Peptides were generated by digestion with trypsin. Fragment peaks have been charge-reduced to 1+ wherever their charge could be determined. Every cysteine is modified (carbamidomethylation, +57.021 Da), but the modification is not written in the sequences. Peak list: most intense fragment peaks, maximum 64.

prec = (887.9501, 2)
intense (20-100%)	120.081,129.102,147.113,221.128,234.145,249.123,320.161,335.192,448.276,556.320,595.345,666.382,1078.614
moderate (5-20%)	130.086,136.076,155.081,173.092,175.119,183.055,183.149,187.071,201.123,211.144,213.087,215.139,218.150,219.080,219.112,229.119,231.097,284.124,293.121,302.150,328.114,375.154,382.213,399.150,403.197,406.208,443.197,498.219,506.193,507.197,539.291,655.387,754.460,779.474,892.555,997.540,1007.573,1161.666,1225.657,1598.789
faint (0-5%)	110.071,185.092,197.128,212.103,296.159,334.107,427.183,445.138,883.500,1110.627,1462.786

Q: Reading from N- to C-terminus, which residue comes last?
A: Lysine, i.e. K.

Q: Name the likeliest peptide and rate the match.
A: TFATEM[Oxidation]ADLLAFLTSK
Reliability: 99%

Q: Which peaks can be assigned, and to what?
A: 147.113 is y1, 234.145 is y2, 335.192 is y3, 448.276 is y4, 595.345 is y5, 666.382 is y6, 892.555 is y8, 1007.573 is y9, 1078.614 is y10, 1225.657 is y11, 249.123 is b2, 320.161 is b3, 129.102 is y1-H2O, 130.086 is y1-NH3, 1462.786 is y14-CH4SO, 302.150 is b3-H2O, 403.197 is b4-H2O, 221.128 is a2, 155.081 is AT-H2O internal, 173.092 is AT internal, 187.071 is AD internal, 197.128 is LT-H2O internal, 201.123 is DL-CO internal, 213.087 is TE-H2O internal, 215.139 is LT internal, 219.080 is M[Oxidation]A internal, 219.112 is FA internal, 229.119 is DL internal, 231.097 is TE internal, 334.107 is M[Oxidation]AD internal, 120.081 is immonium F

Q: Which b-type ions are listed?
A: b2 and b3.